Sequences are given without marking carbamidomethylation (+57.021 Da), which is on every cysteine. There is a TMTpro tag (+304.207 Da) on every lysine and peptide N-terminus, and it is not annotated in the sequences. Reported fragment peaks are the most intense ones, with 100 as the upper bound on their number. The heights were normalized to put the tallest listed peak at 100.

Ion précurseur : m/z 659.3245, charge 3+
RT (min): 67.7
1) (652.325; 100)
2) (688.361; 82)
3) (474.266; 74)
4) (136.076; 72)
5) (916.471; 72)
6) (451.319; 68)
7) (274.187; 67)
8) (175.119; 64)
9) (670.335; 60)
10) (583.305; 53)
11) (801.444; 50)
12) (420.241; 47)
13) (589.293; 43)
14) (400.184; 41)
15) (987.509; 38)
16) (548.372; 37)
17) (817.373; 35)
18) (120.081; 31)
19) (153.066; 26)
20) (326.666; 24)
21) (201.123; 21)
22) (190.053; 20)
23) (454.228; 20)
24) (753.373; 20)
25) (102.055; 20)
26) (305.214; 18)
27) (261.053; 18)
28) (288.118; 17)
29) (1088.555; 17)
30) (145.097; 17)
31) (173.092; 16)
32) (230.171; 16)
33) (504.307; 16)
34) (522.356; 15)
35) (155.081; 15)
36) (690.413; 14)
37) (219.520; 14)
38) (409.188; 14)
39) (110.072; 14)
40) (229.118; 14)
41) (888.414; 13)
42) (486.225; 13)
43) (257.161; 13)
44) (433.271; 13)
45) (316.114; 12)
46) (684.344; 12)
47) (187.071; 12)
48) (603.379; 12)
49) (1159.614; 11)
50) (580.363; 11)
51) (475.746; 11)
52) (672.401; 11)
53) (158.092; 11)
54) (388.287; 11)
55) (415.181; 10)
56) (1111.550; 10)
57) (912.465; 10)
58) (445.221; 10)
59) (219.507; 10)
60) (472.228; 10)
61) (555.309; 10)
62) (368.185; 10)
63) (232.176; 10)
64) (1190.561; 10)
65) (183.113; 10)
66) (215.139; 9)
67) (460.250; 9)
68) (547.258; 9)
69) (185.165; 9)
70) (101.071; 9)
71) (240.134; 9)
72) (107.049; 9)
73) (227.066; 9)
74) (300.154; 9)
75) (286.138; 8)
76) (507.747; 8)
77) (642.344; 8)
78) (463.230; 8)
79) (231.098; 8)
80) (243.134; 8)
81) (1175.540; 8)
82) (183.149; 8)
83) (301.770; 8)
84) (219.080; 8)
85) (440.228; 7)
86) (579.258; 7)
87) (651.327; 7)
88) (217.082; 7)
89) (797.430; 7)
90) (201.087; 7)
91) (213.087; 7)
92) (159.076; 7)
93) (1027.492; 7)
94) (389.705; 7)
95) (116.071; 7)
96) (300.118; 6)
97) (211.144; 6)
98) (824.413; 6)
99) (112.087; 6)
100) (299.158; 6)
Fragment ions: 175.12 y1 +R; 274.19 y2 +V; 474.27 y4 +AE; 589.29 y5 +D; 688.36 y6 +V; 801.44 y7 +I; 916.47 y8 +D; 987.51 y9 +A; 1088.56 y10 +T; 420.24 b1 +D; 583.31 b2 +Y; 670.34 b3 +S; 817.37 b4 +M[Oxidation]; 888.41 b5 +A; 158.09 y1-NH3; 257.16 y2-NH3; 652.33 b3-H2O; 753.37 b4-CH4SO; 824.41 b5-CH4SO; 555.31 a2; 642.34 a3; 145.10 int(AT-CO); 155.08 int(AT-H2O); 159.08 int(AD-CO); 173.09 int(AT); 187.07 int(AD); 201.09 int(AE); 201.12 int(DI-CO); 219.08 int(M[Oxidation]A); 229.12 int(DI); 286.14 int(VDA); 288.12 int(TAD); 300.15 int(ADI); 316.11 int(DAE); 415.18 int(VDAE); 102.06 Imm-E; 112.09 Imm-R-NH3; 136.08 Imm-Y; 305.21 tag ion
Candidate: DYSM[Oxidation]ATADIVDAEVR [firm, 99%]
Chemical formula: C77[13C]7H135N19[15N]2O31S
Precursor error: -0.6 ppm
Explained intensity: 60%

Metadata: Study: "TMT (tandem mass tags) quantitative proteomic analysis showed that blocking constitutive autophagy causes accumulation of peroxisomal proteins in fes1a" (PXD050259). The material is from Arabidopsis thaliana. Sample details: material: seedlings; medium: MS solid medium. Proteins were subjected to digestion with trypsin. The peptide ions were fragmented by HCD; the mass spectrometer was Q Exactive HF.